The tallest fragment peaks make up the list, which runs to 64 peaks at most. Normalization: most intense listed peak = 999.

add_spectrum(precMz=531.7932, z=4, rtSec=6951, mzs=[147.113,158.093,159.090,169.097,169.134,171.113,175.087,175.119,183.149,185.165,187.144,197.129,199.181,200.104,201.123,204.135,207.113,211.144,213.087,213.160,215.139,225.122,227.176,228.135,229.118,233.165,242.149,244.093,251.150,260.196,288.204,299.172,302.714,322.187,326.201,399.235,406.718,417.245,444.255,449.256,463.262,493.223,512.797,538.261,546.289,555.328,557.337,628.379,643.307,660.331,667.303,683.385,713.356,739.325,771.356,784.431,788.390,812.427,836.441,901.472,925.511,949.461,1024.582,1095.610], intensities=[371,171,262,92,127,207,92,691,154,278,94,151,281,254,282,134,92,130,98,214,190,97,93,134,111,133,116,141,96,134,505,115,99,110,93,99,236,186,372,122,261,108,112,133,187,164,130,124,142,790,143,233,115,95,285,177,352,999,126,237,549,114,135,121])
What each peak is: y1 at 175.119, y2 at 288.204, y3 at 417.245, y4 at 546.289, y5 at 660.331, y6 at 788.390, y7 at 901.472, b2 at 213.160, b5 at 555.328, b6 at 683.385, b7 at 812.427, b7^2+ at 406.718, b8 at 925.511, b8^2+ at 463.262, b9 at 1024.582, b9^2+ at 512.797, b10 at 1095.610, y1-NH3 at 158.093, y3-H2O at 399.235, y5-NH3 at 643.307, y6-NH3 at 771.356, a2 at 185.165, a7 at 784.431, int(VA) at 171.113, int(AQ) at 200.104, int(QL) at 242.149, int(NE) at 244.093, int(VAQ) at 299.172
What it could be:
1. VIRGEQEIVAQLQNEEIR (almost certain)
PTMs: none
Chemical formula: C90H154N28O31
Precursor error: +4.8 ppm
Explained intensity: 60%
Bond coverage: 14 of 17
Order not fixed by the main ion series: V1-I2, R3-E5

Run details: The study's record names Caenorhabditis elegans and Homo sapiens. Protein cleavage by trypsin. Instrument = Q Exactive HF; fragmentation = HCD.